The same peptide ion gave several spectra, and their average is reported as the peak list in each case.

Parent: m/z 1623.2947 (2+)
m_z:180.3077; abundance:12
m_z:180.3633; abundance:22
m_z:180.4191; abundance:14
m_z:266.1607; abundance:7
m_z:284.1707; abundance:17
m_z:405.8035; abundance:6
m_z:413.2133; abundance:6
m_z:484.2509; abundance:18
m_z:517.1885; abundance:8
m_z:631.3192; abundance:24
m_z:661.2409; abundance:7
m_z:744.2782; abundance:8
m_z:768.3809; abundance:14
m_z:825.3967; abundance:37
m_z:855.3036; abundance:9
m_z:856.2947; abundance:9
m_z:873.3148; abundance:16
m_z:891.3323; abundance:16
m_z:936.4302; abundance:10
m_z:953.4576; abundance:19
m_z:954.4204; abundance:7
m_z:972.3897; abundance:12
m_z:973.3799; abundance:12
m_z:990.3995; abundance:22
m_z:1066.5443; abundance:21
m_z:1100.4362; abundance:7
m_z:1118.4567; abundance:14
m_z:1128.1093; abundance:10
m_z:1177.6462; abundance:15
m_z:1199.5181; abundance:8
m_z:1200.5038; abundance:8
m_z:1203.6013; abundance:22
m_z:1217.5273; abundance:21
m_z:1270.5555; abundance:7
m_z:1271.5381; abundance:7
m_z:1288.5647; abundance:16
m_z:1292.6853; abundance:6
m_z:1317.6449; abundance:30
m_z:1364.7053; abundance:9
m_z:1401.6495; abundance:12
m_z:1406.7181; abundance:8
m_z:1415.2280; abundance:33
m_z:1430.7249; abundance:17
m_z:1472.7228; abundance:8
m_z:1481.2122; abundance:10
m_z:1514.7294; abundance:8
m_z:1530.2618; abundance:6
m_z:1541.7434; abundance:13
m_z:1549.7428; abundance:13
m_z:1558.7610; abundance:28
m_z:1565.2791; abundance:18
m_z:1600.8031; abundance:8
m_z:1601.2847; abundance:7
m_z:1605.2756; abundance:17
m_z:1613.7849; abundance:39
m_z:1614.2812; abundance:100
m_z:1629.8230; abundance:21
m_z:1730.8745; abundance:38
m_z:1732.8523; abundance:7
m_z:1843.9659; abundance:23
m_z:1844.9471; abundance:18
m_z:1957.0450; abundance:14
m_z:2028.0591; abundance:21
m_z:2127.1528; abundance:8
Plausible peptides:
#1 DANDTGSTEVQVALLTAQ(deam)INHLQGHFAEHK - uncertain, 55%
#2 DANDTGSTEVQVALLTAQIN(deam)HLQGHFAEHK - uncertain, 40%
Organism: Escherichia coli
Ion assignments (top candidate): y2 +HK at 284.17 | y3 +E at 413.21 | y4 +A at 484.25 | y5 +F at 631.32 | y6 +H at 768.38 | y7 +G at 825.40 | y8 +Q at 953.46 | y9 +L at 1066.54 | y10 +H at 1203.60 | y11 +N at 1317.64 | y12 +I at 1430.72 | y16 at 1844.95 | y28(2+) at 1530.26 | b5 at 517.19 | b7 +GS at 661.24 | b9 +TE at 891.33 | b10 +V at 990.40 | b11 +Q at 1118.46 | b12 +V at 1217.53 | b13 +A at 1288.56 | b14 +L at 1401.65 | b15 +L at 1514.73 | y2-H2O at 266.16 | y8-NH3 at 936.43 | y14-NH3 at 1613.78 | y26-H2O(2+) at 1406.72 | b8-H2O at 744.28 | b9-H2O at 873.31 | b10-H2O at 972.39 | b10-NH3 at 973.38 | b12-H2O at 1199.52 | b12-NH3 at 1200.50 | b13-H2O at 1270.56 | b13-NH3 at 1271.54 | p-H2O(2+) at 1614.28

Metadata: The sample under study is from Escherichia coli. Peptides were fragmented with HCD.